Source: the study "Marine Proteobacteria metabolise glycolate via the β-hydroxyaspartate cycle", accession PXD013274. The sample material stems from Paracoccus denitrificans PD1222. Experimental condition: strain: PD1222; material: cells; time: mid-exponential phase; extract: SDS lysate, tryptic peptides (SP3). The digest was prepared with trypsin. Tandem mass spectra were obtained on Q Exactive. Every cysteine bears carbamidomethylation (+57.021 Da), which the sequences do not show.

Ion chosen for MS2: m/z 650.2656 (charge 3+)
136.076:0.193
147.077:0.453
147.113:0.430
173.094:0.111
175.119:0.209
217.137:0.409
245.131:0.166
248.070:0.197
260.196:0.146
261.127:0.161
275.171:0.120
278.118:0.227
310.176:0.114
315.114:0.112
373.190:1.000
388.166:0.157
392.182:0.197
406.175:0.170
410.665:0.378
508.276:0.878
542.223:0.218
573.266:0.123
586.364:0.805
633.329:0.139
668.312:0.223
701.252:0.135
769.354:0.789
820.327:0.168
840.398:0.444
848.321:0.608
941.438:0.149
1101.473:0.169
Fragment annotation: y1 (147.113) | y2 (310.176) | y4 (508.276) | y5 (668.312) | y6 (769.354) | y7 (840.398) | y8 (941.438) | y9 (1101.473) | b2 (248.070) | b6 (701.252) | b7 (848.321) | y2-NH3^2+ (147.077) | a7 (820.327) | internal TA (173.094) | imm. Y (136.076)
Interpretation: SCVHCGFCTATCPTYK
Confidence: firm
Formula: C80H121N23O26S4; Precursor error: +0.7 ppm; Bond coverage: 10 of 15; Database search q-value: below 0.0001; From protein: Glycolate oxidase iron-sulfur subunit (Pden_4397, A1BAB7); Location: 24-39; Protein's organism: Paracoccus denitrificans; Neutral mass: 1947.775 Da